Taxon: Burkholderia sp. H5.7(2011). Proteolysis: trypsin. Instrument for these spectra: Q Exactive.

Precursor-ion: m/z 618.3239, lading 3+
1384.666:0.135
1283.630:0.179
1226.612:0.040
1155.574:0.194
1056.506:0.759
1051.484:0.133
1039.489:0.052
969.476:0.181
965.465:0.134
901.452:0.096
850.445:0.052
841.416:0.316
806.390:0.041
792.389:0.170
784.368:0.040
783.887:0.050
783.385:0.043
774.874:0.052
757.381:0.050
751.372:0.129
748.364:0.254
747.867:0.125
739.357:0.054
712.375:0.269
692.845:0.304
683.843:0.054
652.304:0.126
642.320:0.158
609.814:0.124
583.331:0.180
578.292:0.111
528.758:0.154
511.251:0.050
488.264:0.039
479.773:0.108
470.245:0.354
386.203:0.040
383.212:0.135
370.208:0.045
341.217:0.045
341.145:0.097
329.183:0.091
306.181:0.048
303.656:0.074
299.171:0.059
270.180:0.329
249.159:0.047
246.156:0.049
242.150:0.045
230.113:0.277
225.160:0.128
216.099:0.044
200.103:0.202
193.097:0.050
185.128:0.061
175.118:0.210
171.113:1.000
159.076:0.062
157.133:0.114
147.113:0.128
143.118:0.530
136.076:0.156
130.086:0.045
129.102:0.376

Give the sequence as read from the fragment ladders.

The neutral mass calculated from the precursor m/z 618.3239 and charge 3+ is 1851.950 Da.

Beginning at water plus a proton (19.018), read the y ions from the C-terminus:
y1 175.118: +156.100 = R
y2 246.156: +71.038 = A
y3 383.212: +137.056 = H
y4 470.245: +87.033 = S
y5 583.331: +113.086 = L/I
y6 712.375: +129.044 = E
y7 841.416: +129.041 = E
y8 969.476: +128.060 = Q
y9 1056.506: +87.030 = S
y10 1155.574: +99.068 = V
y11 1226.612: +71.038 = A
y12 1283.630: +57.018 = G
y13 1384.666: +101.036 = T
Delta (MH+ - last y): 468.29 = a gap, not read here

b ladder from the N-terminus, baseline proton = 1.007:
b2 171.113: +170.106 = possibly A + V, or G + L/I (order not shown)
b3 270.180: +99.067 = V
b4 341.217: +71.037 = A

Between the cleavages of b 341.217 and y 1384.666, by the precursor mass: 128.08 = Q

The steps fix <170.106>VAQTGAVSQEELSHAR, where a mass stands for residues that they leave open. L stands for leucine or isoleucine, which have the same mass.

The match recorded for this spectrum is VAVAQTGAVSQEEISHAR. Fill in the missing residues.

Gap 170.106 -> VA (170.106)
The peptide's calculated mass is 1851.944 Da.

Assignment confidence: confident
Peak assignments:
b2	171.113
y9	1056.506
a2	143.118
y4	470.245
b3	270.180
y7	841.416
y13(2+)	692.845
internal QT	230.113
y6	712.375
y14-NH3(2+)	748.364
y1	175.118
internal AQ	200.103
y10	1155.574
y8	969.476
y5	583.331
y12	1283.630
y15(2+)	792.389
y12(2+)	642.320
y9(2+)	528.758
y13	1384.666
y3	383.212
y14-H2O(2+)	747.867
y10(2+)	578.292
internal TGAV	329.183
internal TG	159.076
internal VAQ	299.171
y13-H2O(2+)	683.843
y9-NH3	1039.489
y15-NH3(2+)	783.887
y2	246.156
b4	341.217
internal AVAQ	370.208
internal AVA	242.150
internal SQ	216.099
y15-H2O(2+)	783.385
internal AVSQ	386.203
y11	1226.612